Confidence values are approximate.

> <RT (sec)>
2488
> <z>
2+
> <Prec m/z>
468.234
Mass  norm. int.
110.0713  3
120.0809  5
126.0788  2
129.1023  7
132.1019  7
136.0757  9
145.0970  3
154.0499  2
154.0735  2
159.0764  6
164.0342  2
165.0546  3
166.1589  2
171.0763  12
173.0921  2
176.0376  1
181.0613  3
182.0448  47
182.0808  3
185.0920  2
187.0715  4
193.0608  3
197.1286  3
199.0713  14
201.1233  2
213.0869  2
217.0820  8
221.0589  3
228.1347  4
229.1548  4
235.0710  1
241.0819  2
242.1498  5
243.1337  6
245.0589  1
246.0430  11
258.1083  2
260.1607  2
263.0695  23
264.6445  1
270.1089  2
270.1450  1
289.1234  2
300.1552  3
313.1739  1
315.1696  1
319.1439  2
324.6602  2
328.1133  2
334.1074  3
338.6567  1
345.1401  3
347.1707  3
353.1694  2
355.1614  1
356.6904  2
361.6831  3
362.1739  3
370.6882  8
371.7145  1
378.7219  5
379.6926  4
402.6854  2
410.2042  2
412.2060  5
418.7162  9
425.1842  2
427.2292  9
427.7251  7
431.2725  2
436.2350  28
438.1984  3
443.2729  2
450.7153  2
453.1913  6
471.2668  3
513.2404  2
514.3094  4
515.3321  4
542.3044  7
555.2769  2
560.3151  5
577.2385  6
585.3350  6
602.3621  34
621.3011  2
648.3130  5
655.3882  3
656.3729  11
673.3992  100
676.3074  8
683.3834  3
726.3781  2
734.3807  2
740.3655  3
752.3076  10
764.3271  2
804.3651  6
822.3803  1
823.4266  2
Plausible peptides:
- DM(+15.99)ASRVQL	99%
PTMs: oxidation on M2
Calculated monoisotopic mass: 934.4542 Da
Share of listed intensity explained: 49%
Backbone bonds with an ion: 6 of 7
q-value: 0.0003
Protein: COP9 signalosome complex subunit 3 (COPS3, Q9UNS2)
Precursor neutral mass: 934.453 Da
Residues whose order the peaks leave open: D1-M2
Ions assigned:
ion	m/z
y1	132.1019
b2-CH4SO	199.0713
y2-H2O	242.1498
y2-NH3	243.1337
b2-H2O	245.0589
y2	260.1607
b2	263.0695
b3-CH4SO	270.1089
b5++	289.1234
b3	334.1074
b6++	338.6567
b7++	402.6854
parent-CH4SO++	436.2350
int. SRVQ	471.2668
b5-CH4SO	513.2404
y4	515.3321
b5	577.2385
y5-NH3	585.3350
y5	602.3621
a6	648.3130
y6-H2O	655.3882
y6-NH3	656.3729
y6	673.3992
b6	676.3074
b7-CH4SO	740.3655
b7	804.3651

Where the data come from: The sample was obtained from Homo sapiens. Recorded for this sample: extract: HLA-I bound peptides (immunoprecipitation). The peptides were analyzed without enzymatic digestion. For these measurements the instrument was Orbitrap Fusion Lumos and fragmentation was done by HCD.